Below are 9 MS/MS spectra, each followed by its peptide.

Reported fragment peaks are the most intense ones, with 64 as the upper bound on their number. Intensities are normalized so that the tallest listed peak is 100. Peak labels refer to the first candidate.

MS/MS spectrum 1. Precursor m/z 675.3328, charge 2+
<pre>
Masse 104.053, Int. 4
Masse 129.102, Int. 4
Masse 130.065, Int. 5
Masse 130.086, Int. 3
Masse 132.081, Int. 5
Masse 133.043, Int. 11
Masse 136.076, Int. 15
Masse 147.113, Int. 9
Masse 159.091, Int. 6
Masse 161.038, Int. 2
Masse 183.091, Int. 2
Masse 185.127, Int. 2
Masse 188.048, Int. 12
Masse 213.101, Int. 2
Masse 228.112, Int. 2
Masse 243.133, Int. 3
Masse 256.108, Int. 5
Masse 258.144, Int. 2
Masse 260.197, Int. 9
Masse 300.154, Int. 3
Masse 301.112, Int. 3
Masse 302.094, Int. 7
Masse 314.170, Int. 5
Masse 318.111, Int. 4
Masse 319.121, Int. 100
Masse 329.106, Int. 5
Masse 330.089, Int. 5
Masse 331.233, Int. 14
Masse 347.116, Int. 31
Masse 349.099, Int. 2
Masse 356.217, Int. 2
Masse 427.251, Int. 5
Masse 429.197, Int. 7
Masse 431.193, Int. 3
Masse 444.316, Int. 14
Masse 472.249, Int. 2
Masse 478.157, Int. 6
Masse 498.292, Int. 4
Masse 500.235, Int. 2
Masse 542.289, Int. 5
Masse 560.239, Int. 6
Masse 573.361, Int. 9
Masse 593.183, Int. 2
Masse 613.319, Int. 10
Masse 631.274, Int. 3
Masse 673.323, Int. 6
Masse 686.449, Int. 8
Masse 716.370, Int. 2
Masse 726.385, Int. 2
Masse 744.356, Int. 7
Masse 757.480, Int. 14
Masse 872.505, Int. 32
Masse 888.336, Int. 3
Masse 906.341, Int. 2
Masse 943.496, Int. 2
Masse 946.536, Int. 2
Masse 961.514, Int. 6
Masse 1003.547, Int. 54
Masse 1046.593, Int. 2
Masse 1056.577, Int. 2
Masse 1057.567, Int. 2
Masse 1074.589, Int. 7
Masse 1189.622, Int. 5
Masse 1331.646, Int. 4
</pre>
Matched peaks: 319.121 a(2), 1003.547 y(9), 872.505 y(8), 347.116 b(2), 331.233 y(3), 757.480 y(7), 444.316 y(4), 133.043 a(1), 147.113 y(1), 260.197 y(2), 573.361 y(5), 686.449 y(6), 429.197 int. DALE, 478.157 b(3), 159.091 imm(W), 1189.622 y(10), 314.170 int. ALE, 329.106 b(2)-H2O, 427.251 int. ALEL, 129.102 y(1)-H2O, 318.111 int. MDA, 104.053 imm(M), 888.336 b(7)-H2O, 130.086 y(1)-NH3, 431.193 int. MDAL, 243.133 int. LE, 300.154 int. DAL, 593.183 b(4), 185.127 int. AL, 356.217 int. LEL, 906.341 b(7)
Hits:
1. C(+57.02)WMDALELALK, confident, 99%

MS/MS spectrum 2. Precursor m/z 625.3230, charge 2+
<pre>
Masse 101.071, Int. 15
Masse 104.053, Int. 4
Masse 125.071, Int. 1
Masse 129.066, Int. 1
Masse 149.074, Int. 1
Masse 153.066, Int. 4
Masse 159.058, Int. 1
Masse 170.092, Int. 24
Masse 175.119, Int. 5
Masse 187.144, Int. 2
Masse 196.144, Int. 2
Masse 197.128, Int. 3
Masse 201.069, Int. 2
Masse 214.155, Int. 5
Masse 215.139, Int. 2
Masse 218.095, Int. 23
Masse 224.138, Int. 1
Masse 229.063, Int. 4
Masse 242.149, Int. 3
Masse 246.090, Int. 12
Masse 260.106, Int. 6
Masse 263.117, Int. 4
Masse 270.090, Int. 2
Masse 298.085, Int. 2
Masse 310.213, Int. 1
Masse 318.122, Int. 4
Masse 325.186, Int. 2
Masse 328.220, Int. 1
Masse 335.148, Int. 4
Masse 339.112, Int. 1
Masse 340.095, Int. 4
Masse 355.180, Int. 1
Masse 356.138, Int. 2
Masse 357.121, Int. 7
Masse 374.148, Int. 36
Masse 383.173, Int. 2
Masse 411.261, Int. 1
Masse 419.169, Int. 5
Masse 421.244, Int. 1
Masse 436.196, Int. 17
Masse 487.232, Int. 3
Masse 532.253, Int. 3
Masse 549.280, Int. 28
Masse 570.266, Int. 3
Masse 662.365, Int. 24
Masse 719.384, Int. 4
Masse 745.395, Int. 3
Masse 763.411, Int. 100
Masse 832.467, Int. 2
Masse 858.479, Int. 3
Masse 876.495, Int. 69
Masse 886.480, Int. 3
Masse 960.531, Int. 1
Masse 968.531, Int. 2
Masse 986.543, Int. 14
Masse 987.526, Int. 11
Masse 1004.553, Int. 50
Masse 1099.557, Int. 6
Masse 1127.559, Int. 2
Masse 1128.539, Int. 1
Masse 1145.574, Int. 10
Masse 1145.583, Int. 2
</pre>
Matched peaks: 763.411 y(6), 876.495 y(7), 1004.553 y(8), 374.148 b(3), 549.280 y(4), 662.365 y(5), 218.095 a(2), 436.196 y(3), 101.071 imm(Q), 986.543 y(8)-H2O, 246.090 b(2), 987.526 y(8)-NH3, 357.121 b(3)-NH3, 260.106 int. MQ, 214.155 int. QI-CO, 175.119 y(1), 419.169 y(3)-NH3, 335.148 y(2), 229.063 b(2)-NH3, 104.053 imm(M), 318.122 y(2)-NH3, 487.232 b(4), 570.266 b(5)-H2O, 858.479 y(7)-H2O, 532.253 y(4)-NH3, 745.395 y(6)-H2O, 197.128 int. IT-H2O, 242.149 int. QI, 356.138 b(3)-H2O, 187.144 int. IT-CO, 215.139 int. IT, 310.213 int. ITI-H2O, 328.220 int. ITI
Hits:
1. NMQITILTC(+57.02)R, confident, 99%

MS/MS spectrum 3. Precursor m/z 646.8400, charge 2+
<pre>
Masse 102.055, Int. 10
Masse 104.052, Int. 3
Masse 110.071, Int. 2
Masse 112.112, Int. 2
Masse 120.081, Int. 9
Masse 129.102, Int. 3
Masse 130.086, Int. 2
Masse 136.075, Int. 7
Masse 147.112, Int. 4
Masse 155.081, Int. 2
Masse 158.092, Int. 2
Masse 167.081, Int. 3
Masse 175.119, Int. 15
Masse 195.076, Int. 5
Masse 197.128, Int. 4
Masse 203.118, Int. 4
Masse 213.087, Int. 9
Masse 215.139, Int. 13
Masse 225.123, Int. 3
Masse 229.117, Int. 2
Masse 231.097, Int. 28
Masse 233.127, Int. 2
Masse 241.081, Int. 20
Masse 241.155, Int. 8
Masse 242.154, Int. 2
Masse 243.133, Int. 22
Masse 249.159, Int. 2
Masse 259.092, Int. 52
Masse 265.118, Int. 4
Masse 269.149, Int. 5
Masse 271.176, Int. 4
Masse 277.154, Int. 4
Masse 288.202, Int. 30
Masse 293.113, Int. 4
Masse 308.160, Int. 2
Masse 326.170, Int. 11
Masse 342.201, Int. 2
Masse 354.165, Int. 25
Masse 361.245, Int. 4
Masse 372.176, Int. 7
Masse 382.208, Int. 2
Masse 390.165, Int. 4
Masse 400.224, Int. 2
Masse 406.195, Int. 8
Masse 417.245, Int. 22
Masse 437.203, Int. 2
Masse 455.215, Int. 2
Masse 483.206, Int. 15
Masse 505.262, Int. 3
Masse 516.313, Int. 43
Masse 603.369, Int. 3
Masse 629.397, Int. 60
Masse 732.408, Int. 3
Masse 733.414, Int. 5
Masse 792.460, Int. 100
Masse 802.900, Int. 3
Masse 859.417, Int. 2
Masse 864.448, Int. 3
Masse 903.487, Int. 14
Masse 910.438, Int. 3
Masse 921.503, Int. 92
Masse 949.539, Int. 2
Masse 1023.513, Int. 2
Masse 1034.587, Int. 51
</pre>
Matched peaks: 792.460 y(6), 921.503 y(7), 629.397 y(5), 259.092 b(2), 1034.587 y(8), 516.313 y(4), 288.202 y(2), 231.097 a(2), 354.165 b(3)-H2O, 243.133 int. EI, 417.245 y(3), 241.081 b(2)-H2O, 175.119 y(1), 483.206 b(4)-H2O, 903.487 y(7)-H2O, 215.139 int. EI-CO, 102.055 a(1), 406.195 int. IEY, 372.176 b(3), 136.075 imm(Y), 293.113 int. EY, 265.118 int. EY-CO, 271.176 y(2)-NH3, 277.154 int. YL, 225.123 int. EI-H2O, 505.262 int. EYLV, 158.092 y(1)-NH3, 229.117 int. VE, 342.201 int. LVE, 249.159 int. YL-CO
Hits:
1. EEIEYLVELR, confident, 99%

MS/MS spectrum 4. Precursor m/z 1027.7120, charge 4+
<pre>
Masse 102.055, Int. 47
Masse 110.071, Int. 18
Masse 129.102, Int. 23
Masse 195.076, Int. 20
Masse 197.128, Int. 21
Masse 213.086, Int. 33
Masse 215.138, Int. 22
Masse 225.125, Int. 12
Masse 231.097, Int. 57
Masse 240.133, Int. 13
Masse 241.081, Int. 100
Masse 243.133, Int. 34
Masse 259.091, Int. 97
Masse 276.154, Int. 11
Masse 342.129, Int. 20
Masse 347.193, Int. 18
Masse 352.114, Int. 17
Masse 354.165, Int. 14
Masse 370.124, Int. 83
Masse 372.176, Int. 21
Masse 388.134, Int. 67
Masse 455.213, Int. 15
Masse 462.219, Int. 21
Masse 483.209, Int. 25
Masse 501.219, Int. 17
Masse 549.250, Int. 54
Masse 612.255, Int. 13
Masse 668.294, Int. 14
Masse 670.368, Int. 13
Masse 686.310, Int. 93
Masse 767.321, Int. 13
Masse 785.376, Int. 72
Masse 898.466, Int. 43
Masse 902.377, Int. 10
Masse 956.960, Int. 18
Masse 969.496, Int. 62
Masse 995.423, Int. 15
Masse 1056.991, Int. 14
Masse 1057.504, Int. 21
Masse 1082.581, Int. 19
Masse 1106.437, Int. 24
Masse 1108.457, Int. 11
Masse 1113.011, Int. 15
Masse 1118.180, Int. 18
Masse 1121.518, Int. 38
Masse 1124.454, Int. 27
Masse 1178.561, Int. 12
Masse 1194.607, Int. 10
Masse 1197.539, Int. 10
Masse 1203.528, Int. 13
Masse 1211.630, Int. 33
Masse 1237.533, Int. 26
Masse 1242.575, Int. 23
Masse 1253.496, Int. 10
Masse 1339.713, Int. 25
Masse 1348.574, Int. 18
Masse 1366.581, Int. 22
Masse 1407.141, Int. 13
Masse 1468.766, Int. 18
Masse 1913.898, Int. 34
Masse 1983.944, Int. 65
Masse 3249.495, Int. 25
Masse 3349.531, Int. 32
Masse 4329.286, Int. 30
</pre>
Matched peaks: 241.081 b(2)-H2O, 259.091 b(2), 686.310 y(6), 370.124 b(3)-H2O, 785.376 y(7), 388.134 b(3), 1983.944 y(18), 969.496 y(9), 231.097 a(2), 549.250 y(5), 102.055 a(1), 898.466 y(8), 1121.518 y(20)++, 243.133 int. EL, 1211.630 y(11), 3349.531 y(30), 483.209 b(4)-H2O, 1339.713 y(12), 1242.575 y(22)++, 129.102 y(1)-H2O, 215.138 int. EL-CO, 462.219 y(4), 372.176 int. EEL, 1082.581 y(10), 110.071 imm(H), 956.960 y(17)++, 1468.766 y(13), 347.193 y(3), 501.219 b(4), 1113.011 y(20)-NH3++, 1056.991 y(19)++, 354.165 int. EEL-H2O, 668.294 y(6)-H2O, 612.255 b(5)-H2O, 670.368 y(12)++, 225.125 int. EL-H2O, 276.154 y(2), 1194.607 y(11)-NH3
Hits:
1. EEELEETGNQHNDVEIEEAGEEEEKEIAIVHSDAEK, confident, 99%

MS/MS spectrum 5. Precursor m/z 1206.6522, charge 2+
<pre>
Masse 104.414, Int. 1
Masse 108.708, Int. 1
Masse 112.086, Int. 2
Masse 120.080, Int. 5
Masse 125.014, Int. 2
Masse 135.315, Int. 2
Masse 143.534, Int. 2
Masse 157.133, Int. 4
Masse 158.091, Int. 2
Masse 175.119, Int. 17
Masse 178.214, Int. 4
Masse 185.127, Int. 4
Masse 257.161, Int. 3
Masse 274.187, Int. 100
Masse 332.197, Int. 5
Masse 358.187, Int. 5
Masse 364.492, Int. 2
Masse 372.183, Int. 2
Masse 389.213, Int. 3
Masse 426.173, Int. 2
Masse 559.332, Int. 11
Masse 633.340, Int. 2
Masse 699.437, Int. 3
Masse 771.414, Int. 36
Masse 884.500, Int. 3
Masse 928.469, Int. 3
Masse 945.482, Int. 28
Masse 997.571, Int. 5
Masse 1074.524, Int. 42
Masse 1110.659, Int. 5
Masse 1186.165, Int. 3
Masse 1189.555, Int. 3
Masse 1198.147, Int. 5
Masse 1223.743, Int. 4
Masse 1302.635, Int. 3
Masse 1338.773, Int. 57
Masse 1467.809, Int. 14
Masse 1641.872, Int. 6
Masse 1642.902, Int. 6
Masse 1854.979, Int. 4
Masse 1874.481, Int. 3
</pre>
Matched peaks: 274.187 y(2), 1338.773 b(12), 1074.524 y(9), 771.414 b(7), 945.482 y(8), 175.119 y(1), 1467.809 b(13), 559.332 b(5), 1641.872 y(14), 1198.147 precursor-NH3++, 120.080 imm(F), 332.197 b(3), 997.571 b(9), 1110.659 b(10), 157.133 a(2), 185.127 b(2), 1223.743 b(11), 928.469 y(8)-NH3, 1189.555 y(10), 389.213 y(3), 1302.635 y(11), 884.500 b(8), 257.161 y(2)-NH3, 112.086 imm(R-NH3), 633.340 y(5), 372.183 y(3)-NH3, 158.091 y(1)-NH3
Hits:
1. ALFARPDLLLLDEPTNMLDVR, confident, 99%

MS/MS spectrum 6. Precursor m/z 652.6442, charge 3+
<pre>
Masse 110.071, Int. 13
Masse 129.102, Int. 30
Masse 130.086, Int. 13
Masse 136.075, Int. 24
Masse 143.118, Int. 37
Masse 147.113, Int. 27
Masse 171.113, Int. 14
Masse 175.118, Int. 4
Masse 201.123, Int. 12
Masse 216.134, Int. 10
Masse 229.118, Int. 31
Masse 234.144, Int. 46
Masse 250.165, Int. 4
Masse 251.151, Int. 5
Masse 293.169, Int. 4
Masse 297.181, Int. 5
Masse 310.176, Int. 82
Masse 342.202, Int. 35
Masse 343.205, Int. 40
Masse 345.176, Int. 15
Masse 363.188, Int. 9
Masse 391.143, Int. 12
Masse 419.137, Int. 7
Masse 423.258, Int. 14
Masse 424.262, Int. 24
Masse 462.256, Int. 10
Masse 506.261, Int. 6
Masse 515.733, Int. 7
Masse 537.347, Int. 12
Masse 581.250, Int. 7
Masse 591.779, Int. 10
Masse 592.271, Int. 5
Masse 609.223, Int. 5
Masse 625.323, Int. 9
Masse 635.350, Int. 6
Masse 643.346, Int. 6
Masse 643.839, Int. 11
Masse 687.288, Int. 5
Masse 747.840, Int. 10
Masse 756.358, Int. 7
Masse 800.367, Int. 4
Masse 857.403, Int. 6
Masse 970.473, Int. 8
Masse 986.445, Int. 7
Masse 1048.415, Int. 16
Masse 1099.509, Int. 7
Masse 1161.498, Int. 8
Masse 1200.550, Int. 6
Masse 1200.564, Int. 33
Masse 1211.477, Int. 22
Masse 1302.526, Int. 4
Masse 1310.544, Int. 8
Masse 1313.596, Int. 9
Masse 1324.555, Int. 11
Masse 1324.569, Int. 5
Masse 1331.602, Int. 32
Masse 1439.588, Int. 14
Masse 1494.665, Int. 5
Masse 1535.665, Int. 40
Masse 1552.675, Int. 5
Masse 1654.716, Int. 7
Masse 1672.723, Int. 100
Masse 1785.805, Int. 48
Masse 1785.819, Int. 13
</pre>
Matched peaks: 1672.723 y(13), 1785.805 y(14), 234.144 y(2), 1535.665 y(12), 143.118 a(2), 1200.564 b(10), 1331.602 b(11), 229.118 int. VE, 129.102 y(1)-H2O, 147.113 y(1), 136.075 imm(Y), 345.176 y(3)-H2O, 171.113 b(2), 110.071 imm(H), 130.086 y(1)-NH3, 201.123 int. VE-CO, 747.840 b(12)++, 216.134 y(2)-H2O, 591.779 b(10)-H2O++, 462.256 y(4), 363.188 y(3), 625.323 y(5), 1313.596 b(11)-H2O, 970.473 b(8), 1099.509 b(9), 1654.716 y(13)-H2O, 756.358 y(6), 986.445 y(8), 857.403 y(7), 251.151 int. IH, 1494.665 b(12), 592.271 b(10)-NH3++
Hits:
1. AVIHYRDDETMYVESK, confident, 99%

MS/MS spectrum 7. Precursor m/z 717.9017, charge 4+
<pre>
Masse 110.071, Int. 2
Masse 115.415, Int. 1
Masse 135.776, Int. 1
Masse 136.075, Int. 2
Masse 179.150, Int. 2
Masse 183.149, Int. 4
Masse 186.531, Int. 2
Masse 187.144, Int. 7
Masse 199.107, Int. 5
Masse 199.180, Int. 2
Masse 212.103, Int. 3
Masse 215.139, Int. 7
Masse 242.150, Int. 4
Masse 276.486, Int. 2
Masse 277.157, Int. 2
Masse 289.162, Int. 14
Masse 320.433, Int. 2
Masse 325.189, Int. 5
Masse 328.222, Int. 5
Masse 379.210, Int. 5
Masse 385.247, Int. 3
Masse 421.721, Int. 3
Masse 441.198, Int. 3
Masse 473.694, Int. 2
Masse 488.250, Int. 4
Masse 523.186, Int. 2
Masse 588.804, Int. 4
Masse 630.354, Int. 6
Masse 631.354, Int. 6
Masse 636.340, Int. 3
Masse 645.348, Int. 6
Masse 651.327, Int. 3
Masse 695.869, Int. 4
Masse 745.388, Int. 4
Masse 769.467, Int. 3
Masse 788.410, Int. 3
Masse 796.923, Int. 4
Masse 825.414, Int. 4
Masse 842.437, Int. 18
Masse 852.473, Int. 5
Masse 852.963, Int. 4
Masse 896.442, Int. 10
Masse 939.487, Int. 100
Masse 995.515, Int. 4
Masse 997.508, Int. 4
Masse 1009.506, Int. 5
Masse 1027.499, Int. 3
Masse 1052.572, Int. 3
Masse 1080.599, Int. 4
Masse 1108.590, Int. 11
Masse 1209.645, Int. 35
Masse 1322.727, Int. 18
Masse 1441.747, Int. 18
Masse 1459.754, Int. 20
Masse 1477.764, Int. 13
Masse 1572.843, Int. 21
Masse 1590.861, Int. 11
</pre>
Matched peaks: 939.487 y(8), 1572.843 b(14)-H2O, 1459.754 b(13)-H2O, 842.437 y(7), 289.162 y(2), 1477.764 b(13), 1590.861 b(14), 215.139 int. TI, 187.144 int. TI-CO, 645.348 b(11)++, 631.354 y(11)-NH3++, 630.354 y(5), 852.473 b(15)++, 379.210 b(3), 588.804 b(10)++, 745.388 y(6), 695.869 b(12)++, 825.414 y(7)-NH3, 242.150 b(2), 421.721 y(7)++, 1052.572 y(9), 636.340 b(11)-H2O++, 110.071 imm(H)
Hits:
1. IQHIKDPQDTITSLILLPPDILDNR, confident, 99%

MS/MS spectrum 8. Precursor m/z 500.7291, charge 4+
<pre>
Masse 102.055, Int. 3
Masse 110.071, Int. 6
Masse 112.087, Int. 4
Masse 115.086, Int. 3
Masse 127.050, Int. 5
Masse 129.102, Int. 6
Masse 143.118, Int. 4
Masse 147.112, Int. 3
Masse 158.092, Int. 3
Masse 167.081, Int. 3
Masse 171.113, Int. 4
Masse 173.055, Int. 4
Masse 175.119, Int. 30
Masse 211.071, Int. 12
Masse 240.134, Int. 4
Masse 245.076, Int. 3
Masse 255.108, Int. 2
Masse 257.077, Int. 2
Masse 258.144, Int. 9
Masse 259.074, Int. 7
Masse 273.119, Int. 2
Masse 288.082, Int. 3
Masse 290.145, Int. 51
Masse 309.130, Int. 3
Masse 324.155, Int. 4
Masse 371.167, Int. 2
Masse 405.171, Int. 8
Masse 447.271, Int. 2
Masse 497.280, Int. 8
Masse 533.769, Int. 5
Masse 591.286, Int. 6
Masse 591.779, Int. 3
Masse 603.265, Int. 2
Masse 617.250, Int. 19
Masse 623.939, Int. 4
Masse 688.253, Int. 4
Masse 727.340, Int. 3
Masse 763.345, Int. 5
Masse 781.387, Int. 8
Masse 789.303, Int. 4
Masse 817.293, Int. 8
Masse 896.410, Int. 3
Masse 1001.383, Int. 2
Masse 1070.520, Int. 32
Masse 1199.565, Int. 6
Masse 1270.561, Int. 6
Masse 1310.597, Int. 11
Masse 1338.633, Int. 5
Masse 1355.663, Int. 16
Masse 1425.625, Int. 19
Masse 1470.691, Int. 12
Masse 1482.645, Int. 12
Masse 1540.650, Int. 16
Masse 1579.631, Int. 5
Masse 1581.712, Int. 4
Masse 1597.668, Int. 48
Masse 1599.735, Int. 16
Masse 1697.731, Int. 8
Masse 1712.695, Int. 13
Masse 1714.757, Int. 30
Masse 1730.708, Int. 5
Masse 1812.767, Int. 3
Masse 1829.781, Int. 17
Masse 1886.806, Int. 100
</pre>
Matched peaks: 1886.806 y(16), 290.145 y(2), 1070.520 y(9), 175.119 y(1), 1714.757 y(14), 617.250 y(5), 1829.781 y(15), 1355.663 y(11), 1599.735 y(13), 1470.691 y(12), 258.144 a(3), 405.171 y(3), 1697.731 y(14)-NH3, 1199.565 y(10), 1338.633 y(11)-NH3, 173.055 int. GD, 171.113 b(2), 1581.712 y(13)-H2O, 143.118 a(2), 112.087 imm(R-NH3), 309.130 y(5)++, 727.340 y(12)-NH3++, 1812.767 y(15)-NH3, 288.082 int. GDD, 158.092 y(1)-NH3, 102.055 imm(E), 245.076 int. DE, 273.119 y(2)-NH3
Hits:
1. LGDDEDREPSLRPDDDR, confident, 99%

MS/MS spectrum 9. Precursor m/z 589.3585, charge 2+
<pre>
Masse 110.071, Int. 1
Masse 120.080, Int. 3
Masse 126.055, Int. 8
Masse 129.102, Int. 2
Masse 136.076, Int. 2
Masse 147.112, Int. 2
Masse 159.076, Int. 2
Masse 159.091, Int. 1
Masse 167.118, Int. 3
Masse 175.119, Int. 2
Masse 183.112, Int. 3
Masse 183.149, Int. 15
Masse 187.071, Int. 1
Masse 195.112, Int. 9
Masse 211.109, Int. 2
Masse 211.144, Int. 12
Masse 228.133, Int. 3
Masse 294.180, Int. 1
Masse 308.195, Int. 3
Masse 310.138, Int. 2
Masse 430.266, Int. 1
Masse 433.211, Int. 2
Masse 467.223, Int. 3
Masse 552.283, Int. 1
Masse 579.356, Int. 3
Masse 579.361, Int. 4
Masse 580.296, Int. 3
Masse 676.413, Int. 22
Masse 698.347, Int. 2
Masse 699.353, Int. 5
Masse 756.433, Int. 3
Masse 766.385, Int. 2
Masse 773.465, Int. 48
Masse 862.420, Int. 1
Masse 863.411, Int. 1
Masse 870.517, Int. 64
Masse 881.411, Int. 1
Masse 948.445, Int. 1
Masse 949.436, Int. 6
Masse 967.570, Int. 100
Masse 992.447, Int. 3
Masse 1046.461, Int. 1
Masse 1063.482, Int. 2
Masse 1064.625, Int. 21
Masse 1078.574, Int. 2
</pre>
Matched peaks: 967.570 y(9), 870.517 y(8), 773.465 y(7), 676.413 y(6), 1064.625 y(10), 183.149 a(2), 211.144 b(2), 195.112 int. PP, 579.361 y(5), 167.118 int. PP-CO, 308.195 b(3), 756.433 y(7)-NH3, 175.119 y(1)
Hits:
1. LPPPPPPPLPR, probable, 95%

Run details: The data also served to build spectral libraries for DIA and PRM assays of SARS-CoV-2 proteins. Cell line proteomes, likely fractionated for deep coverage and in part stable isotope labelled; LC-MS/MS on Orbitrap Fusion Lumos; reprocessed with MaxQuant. Digestion protease: trypsin. Acquired on Orbitrap Fusion Lumos.